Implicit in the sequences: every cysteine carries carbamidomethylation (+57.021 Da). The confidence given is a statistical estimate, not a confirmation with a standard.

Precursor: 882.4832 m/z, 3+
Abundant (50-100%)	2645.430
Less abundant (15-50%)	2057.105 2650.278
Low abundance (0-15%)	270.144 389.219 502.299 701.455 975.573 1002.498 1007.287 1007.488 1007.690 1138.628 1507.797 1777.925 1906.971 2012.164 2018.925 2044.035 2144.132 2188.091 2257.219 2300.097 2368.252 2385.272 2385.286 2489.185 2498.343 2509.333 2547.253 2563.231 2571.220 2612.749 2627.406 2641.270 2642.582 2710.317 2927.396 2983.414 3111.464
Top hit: FLQLSPSHYALLHYHHGAVTLLK (0.90)
Modified residues: none
Formula: C126H189N33O30
Precursor error: -0.0 ppm
Bonds covered: 8 of 22
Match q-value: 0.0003
Protein match: ER membrane protein complex subunit 1 (Emc1, Q8C7X2)
Residues: 293-315
Protein's organism: Mus musculus
Peptide ends: one end was not made by the enzyme
Residues whose order the peaks leave open: P6-H13, G17-K23
Explained peaks: {"701.455": "y7", "975.573": "y9", "1138.628": "y10", "2057.105": "y18", "2144.132": "y19", "2257.219": "y20", "2385.286": "y21", "2498.343": "y22", "389.219": "b3", "502.299": "b4", "1507.797": "b13", "2368.252": "b21-H2O", "2645.430": "p"}

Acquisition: Taxon: Mus musculus. The sample: treatment: proximity-dependent biotinylation of Lima1 interactors; extract: anti-biotin antibody enrichment of biotinylated peptides. Digestion was done with trypsin. The instrument was timsTOF Pro. Fragment m/z values are singly charged equivalents where a charge could be assigned, and as recorded otherwise.